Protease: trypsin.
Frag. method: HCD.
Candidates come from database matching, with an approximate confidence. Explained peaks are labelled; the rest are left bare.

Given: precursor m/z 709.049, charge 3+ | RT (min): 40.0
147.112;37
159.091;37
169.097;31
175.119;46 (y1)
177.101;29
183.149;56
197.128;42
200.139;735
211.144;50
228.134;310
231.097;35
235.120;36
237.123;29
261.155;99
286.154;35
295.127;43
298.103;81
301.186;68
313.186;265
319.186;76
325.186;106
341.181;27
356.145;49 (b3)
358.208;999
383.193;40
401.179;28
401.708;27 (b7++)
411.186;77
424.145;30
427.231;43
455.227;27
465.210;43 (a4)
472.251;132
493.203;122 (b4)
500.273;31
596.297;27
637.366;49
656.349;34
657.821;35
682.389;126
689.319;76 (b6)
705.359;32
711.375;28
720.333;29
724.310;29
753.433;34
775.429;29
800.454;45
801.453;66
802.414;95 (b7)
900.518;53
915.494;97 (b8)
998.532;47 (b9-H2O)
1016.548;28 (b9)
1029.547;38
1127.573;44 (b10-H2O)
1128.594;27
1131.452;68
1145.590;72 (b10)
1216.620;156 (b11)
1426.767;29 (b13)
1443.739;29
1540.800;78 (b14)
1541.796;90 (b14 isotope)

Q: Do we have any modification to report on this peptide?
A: No, none.

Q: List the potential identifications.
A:
1. PEEHPVLLTEAPLNPKANR (near certain, 99%)

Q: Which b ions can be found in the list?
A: b3, b4, b6, b7, b8, b9, b10, b11, b13 and b14.